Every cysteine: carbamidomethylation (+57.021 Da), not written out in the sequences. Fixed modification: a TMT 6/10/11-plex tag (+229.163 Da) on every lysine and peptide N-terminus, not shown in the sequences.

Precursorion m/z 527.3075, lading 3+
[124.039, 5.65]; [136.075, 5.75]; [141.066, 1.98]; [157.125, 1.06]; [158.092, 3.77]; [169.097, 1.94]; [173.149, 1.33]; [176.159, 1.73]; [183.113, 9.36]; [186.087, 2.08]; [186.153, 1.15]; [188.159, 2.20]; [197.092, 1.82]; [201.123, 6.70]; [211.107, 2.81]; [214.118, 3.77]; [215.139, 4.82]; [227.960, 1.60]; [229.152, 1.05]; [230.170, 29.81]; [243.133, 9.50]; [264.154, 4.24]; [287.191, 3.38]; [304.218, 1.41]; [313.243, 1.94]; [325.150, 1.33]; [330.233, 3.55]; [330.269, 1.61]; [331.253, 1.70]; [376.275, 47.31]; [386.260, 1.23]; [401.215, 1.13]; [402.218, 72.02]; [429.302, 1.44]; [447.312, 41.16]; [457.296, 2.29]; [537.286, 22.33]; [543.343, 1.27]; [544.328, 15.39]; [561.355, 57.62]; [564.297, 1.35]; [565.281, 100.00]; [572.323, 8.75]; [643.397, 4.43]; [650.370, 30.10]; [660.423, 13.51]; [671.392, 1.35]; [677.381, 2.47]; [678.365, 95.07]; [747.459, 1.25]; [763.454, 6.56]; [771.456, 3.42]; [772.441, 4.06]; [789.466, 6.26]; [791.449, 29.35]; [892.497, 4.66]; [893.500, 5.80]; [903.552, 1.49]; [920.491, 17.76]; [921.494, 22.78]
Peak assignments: [(376.275, "y1"), (447.312, "y2"), (561.355, "y3"), (660.423, "y4"), (789.466, "y5"), (287.191, "b1"), (402.218, "b2"), (565.281, "b3"), (678.365, "b4"), (791.449, "b5"), (920.491, "b6"), (429.302, "y2-H2O"), (543.343, "y3-H2O"), (544.328, "y3-NH3"), (643.397, "y4-NH3"), (771.456, "y5-H2O"), (772.441, "y5-NH3"), (537.286, "a3"), (650.370, "a4"), (763.454, "a5"), (892.497, "a6"), (158.092, "int(NA-CO)"), (186.087, "int(NA)"), (214.118, "int(VN)"), (215.139, "int(LE-CO)"), (243.133, "int(LE)"), (136.075, "immonium Y"), (230.170, "intact tag")]
Potential peptides:
#1 GDYILEVNAK | 99%
PTMs: only the fixed ones | Formula: C66[13C]8H120N14[15N]2O21 | Precursor error: -1.0 ppm | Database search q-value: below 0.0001 | Precursor neutral mass: 1578.901 Da | Order taken from the database: none

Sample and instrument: The sample derives from Drosophila melanogaster. Experimental condition: material: embryos; time: 18-24 h after egg laying; extract: anti-HA immunoprecipitation; mixed conditions: BRWD3-HA IP and Oregon-R control IP, 3 replicates each. The proteins had been digested by trypsin. The spectra come from Orbitrap Fusion, and fragmentation was by HCD.